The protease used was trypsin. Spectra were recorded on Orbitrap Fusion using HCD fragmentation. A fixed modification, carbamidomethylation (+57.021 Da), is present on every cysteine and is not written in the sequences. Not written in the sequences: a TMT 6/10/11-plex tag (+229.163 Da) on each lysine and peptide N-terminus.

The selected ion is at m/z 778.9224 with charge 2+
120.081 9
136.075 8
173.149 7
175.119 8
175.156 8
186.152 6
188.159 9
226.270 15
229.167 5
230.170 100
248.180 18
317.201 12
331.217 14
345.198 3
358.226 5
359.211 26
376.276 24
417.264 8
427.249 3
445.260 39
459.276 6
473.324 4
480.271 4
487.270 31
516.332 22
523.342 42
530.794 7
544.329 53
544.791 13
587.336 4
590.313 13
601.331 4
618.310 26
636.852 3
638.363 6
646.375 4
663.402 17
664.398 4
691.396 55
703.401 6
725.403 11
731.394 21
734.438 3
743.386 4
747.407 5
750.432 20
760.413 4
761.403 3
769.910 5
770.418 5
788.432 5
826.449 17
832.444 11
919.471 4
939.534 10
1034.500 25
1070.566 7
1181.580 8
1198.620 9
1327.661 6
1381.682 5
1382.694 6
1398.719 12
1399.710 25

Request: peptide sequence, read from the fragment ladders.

The precursor ion at m/z 778.9224 carries charge 2+, so its neutral mass is 1555.830 Da.

y series, read from the C-terminus, starting from water plus a proton (19.018):
y1 376.276: +357.258 = K(+229.16)
y2 523.342: +147.066 = F
y3 638.363: +115.021 = D
y4 725.403: +87.040 = S
y5 826.449: +101.046 = T
y6 939.534: +113.085 = L/I
y7 1070.566: +131.032 = M
y8 1198.620: +128.054 = Q
Whole peptide (MH+) minus the last y ion: 358.22 = E with the terminal +229.16

b-ion ladder, read starting at the N-terminus, from a single proton (1.007):
b1 359.211: +358.204 = E with the terminal +229.16
b2 487.270: +128.059 = Q
b3 618.310: +131.040 = M
b4 731.394: +113.084 = L/I
b5 832.444: +101.050 = T
b6 919.471: +87.027 = S
b7 1034.500: +115.029 = D
b8 1181.580: +147.080 = F
Step from the last b ion to MH+ less water: 357.25 = K(+229.16)

Matched peptide: EQMLTSDFK. Calculated mass: 1555.832 Da. The ladders do not distinguish L from I.

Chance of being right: 0.99
Peak identities: 120.081 F immonium; 230.170 intact tag; 331.217 a1; 359.211 b1; 376.276 y1; 459.276 a2; 487.270 b2; 523.342 y2; 590.313 a3; 618.310 b3; 638.363 y3; 703.401 a4; 725.403 y4; 731.394 b4; 769.910 prec-H2O 2+; 770.418 prec-H2O 2+ iso1; 826.449 y5; 832.444 b5; 919.471 b6; 939.534 y6; 1034.500 b7; 1070.566 y7; 1181.580 b8; 1198.620 y8